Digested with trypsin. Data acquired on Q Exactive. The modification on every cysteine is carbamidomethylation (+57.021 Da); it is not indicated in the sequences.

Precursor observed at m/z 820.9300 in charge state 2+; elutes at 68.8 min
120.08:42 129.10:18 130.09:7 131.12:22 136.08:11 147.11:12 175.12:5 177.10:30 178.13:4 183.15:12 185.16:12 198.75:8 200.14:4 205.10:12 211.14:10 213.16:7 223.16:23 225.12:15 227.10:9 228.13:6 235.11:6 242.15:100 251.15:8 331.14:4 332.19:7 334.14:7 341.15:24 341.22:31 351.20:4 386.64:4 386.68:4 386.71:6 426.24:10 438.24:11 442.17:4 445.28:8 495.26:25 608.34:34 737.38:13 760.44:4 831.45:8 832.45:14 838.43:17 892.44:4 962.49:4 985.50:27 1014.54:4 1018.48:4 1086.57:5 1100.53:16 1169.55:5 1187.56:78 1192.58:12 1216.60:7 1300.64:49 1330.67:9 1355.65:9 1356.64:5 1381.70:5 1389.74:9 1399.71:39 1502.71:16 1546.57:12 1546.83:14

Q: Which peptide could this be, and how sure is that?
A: {"LQVISDFTELGSGFK": 0.99}

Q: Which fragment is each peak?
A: 147.11 y1, 351.20 y3, 438.24 y4, 495.26 y5, 608.34 y6, 737.38 y7, 838.43 y8, 985.50 y9, 1100.53 y10, 1187.56 y11, 1300.64 y12, 1399.71 y13, 242.15 b2, 341.22 b3, 129.10 y1-H2O, 130.09 y1-NH3, 1169.55 y11-H2O, 1381.70 y13-H2O, 225.12 b2-NH3, 185.16 internal VI-CO, 200.14 internal QV-CO, 213.16 internal VI, 228.13 internal QV, 120.08 Imm-F
Another precursor seems to contribute: GFEGNPENIFYTEMKEELGQK, 3+, precursor 820.72. Ions: 205.10 b2, 332.19 y3, 334.14 b3, 445.28 y4, 831.45 y7, 962.49 y8, 1192.58 y10, 1355.65 y11, 1502.71 y12